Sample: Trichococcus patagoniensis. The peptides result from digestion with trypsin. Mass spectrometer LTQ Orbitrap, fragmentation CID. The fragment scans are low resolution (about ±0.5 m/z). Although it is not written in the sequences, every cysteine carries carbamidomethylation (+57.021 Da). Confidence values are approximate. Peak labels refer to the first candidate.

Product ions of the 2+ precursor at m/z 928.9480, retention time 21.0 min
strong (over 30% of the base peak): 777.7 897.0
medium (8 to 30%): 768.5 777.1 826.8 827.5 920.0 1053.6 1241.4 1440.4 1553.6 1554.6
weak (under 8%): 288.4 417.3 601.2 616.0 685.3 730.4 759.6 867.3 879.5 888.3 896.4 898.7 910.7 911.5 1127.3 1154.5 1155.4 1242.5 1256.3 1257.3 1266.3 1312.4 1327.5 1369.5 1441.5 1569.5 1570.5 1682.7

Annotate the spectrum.
m/z 417.3: y3
m/z 601.2: y5
m/z 730.4: y6
m/z 867.3: y7
m/z 1053.6: y9
m/z 1154.5: y10
m/z 1241.4: y11
m/z 1312.4: y12
m/z 1369.5: y13
m/z 1553.6: y15
m/z 777.7: y15²⁺
m/z 826.8: y16²⁺
m/z 616.0: b7
m/z 1127.3: b12
m/z 1256.3: b13
m/z 1327.5: b14
m/z 1440.4: b15
m/z 1569.5: b16
m/z 1682.7: b17
m/z 768.5: y15-H2O²⁺
m/z 920.0: precursor-H2O²⁺
m/z 1155.4: y10 M+1
m/z 1242.5: y11 M+1
m/z 1257.3: b13 M+1
m/z 1441.5: b15 M+1
m/z 1554.6: y15 M+1
m/z 1570.5: b16 M+1

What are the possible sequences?
1. GM[+15.9949]VPSGASTGEHEAIELR	near certain, 99%

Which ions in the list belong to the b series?
b7, b12, b13, b14, b15, b16 and b17.

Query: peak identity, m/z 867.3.
m/z 867.3 is y7: the last 7 residues (HEAIELR), charge 1+.

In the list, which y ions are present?
y3, y5, y6, y7, y9, y10, y11, y12, y13, y15 and y16.